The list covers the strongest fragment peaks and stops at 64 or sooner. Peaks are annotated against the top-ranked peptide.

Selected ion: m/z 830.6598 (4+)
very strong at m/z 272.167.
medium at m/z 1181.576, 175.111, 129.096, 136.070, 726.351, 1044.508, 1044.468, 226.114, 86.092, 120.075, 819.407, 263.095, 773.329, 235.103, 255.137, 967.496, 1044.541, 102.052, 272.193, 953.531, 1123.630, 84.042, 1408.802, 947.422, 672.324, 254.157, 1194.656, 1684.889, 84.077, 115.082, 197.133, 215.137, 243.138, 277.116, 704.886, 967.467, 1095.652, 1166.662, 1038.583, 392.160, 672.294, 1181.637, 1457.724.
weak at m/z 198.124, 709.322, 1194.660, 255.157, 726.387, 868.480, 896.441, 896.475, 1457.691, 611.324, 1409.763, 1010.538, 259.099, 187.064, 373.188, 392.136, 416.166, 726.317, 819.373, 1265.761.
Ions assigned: 272.167 is y2 +PR; 672.294 is y6; 819.373 is y7 +F; 947.422 is y8 +Q; 1044.468 is y9 +P; 1010.538 is b9; 1123.630 is b10 +L; 1194.656 is b11 +A; 704.886 is b13^2 +VD; 373.188 is internal PQF
Sequence: VKPIRDEDGLAVDFEIEGEYPQFGNNDPR
Estimated confidence: 90%
Close rivals: n/a
Molecular formula: C146H219N39O50 | Calculated mass: 3318.5793 Da | Mass error: +9.3 ppm | Observed mass: 3318.610 Da | Residues whose order the peaks leave open: V1-G9, V12-D13, F14-Y20, G24-D27, P28-R29

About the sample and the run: The biological source of the sample is Klebsiella pneumoniae. Recorded for this sample: extract: phosphopeptide enrichment. Proteins were subjected to digestion with trypsin. Tandem mass spectra were obtained on TripleTOF 5600.